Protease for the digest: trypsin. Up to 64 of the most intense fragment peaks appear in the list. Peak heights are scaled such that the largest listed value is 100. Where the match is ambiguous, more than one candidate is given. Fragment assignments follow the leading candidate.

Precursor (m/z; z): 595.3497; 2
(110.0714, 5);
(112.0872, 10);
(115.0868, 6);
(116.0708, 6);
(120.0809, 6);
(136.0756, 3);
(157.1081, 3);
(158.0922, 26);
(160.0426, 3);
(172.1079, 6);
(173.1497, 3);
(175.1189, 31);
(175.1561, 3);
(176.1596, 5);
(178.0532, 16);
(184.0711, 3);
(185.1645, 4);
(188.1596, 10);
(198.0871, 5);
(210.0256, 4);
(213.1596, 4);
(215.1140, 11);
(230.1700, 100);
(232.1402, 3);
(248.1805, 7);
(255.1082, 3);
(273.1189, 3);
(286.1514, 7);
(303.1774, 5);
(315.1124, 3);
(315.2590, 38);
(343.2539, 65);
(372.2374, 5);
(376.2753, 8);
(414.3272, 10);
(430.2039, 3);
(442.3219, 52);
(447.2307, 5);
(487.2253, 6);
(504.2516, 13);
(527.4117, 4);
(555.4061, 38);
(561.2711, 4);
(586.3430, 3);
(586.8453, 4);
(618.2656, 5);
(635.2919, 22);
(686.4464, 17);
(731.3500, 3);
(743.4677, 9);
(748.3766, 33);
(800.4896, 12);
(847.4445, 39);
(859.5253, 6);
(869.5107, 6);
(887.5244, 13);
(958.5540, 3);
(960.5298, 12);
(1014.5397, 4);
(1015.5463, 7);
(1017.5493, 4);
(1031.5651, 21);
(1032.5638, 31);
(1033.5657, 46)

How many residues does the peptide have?
Length: 10 residues.

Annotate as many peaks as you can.
cleaved tag = 230.17; b1 = 343.25; b2 = 442.32; y9 = 847.44; b3 = 555.41; a1 = 315.26; y8 = 748.38; y1 = 175.12; y1-NH3 = 158.09; y7 = 635.29; b4 = 686.45; b7 = 887.52; y6 = 504.25; b6 = 800.49; y2-NH3 = 215.11; Imm-R-NH3 = 112.09; a2 = 414.33; b5 = 743.47; y3-NH3 = 286.15; y6-NH3 = 487.23; b7-H2O = 869.51; a7 = 859.53; y5 = 447.23; y3 = 303.18; y7-NH3 = 618.27; a3 = 527.41; p-H2O^2 13C = 586.85; internal VI = 213.16; internal VI-CO = 185.16; y2 = 232.14; y5-NH3 = 430.20; p-H2O^2 = 586.34; y8-NH3 = 731.35; b8 = 958.55; internal GGSA = 273.12; y1-H2O = 157.11

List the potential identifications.
(+229.16)-LVIMGGSAGR - high, 99%